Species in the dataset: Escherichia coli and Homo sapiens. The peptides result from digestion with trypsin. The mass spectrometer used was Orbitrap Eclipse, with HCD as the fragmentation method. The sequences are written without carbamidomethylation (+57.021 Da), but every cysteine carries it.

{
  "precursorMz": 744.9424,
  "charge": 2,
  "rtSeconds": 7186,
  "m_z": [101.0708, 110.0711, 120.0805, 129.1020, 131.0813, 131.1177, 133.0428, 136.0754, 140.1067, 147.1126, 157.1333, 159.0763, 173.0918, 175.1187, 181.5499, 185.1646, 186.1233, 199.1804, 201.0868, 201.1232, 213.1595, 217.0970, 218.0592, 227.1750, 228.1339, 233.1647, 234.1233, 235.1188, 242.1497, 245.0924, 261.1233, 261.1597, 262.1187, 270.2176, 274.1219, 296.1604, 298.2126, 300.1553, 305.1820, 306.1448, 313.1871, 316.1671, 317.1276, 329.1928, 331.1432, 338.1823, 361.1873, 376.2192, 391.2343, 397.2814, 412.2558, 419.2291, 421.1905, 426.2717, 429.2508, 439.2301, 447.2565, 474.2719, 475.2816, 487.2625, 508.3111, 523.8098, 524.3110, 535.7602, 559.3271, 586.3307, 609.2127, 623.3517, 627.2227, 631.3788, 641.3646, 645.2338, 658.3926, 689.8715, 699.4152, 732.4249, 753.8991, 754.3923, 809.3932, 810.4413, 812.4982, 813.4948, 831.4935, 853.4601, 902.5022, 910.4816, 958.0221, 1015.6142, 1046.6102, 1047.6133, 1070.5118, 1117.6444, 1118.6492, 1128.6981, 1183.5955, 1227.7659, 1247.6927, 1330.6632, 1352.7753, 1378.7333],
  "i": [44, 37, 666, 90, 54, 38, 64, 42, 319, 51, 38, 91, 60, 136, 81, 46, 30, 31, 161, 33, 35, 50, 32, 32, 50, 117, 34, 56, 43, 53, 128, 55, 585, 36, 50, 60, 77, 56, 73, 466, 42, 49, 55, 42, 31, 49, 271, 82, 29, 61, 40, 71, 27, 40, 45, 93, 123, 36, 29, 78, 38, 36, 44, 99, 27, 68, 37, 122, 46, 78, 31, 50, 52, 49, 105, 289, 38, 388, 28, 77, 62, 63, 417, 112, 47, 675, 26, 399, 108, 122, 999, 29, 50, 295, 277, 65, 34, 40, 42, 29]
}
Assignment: FNVLK[Propionyl]VTK[Propionyl]AAGTK (good)
Mods: propionylation on K5 and propionylation on K8 | Theoretical neutral mass: 1487.8712 Da | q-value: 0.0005 | Observed mass: 1487.870 Da
Peaks accounted for:
mz,ion
147.1126,y1+
305.1820,y3+
376.2192,y4+
447.2565,y5+
631.3788,y6+
732.4249,y7+
831.4935,y8+
1015.6142,y9+
508.3111,y9++
1128.6981,y10+
1227.7659,y11+
262.1187,b2+
361.1873,b3+
474.2719,b4+
658.3926,b5+
129.1020,y1-H2O+
245.0924,b2-NH3+
641.3646,b5-NH3+
234.1233,a2+
397.2814,internal VLK[Propionyl]
120.0805,imm. F